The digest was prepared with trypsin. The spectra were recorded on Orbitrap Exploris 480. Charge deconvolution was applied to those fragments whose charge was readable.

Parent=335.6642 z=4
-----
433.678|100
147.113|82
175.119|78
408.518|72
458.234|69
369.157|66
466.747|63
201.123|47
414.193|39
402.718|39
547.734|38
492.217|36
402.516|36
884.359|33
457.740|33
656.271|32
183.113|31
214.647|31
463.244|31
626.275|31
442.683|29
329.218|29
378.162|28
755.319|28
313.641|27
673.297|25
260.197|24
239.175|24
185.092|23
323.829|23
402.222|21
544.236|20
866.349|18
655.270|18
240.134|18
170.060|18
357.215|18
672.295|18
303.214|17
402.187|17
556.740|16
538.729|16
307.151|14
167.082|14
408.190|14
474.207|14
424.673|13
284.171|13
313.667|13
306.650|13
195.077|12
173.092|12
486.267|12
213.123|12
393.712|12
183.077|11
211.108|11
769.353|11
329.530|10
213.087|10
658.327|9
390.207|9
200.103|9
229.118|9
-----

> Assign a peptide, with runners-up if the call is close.
VKEVEEM(diox)C(cam)KR
Confidence in the match: fairly high, 90%

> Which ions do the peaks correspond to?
{"y6-H2O^2+": 433.678, "y1": 175.119, "y5-H2O^2+": 369.157, "y9^3+": 414.193, "y8-H2O^2+": 547.734, "y7^2+": 492.217, "y6": 884.359, "y3": 463.244, "y4": 626.275, "y6^2+": 442.683, "a3": 329.218, "y5^2+": 378.162, "y5": 755.319, "y4^2+": 313.641, "y6-H2O": 866.349, "b3": 357.215, "y2": 303.214, "y8^2+": 556.740}

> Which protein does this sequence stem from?
Serine-protein kinase ATM (ATM, Q13315), residues 2152 to 2161.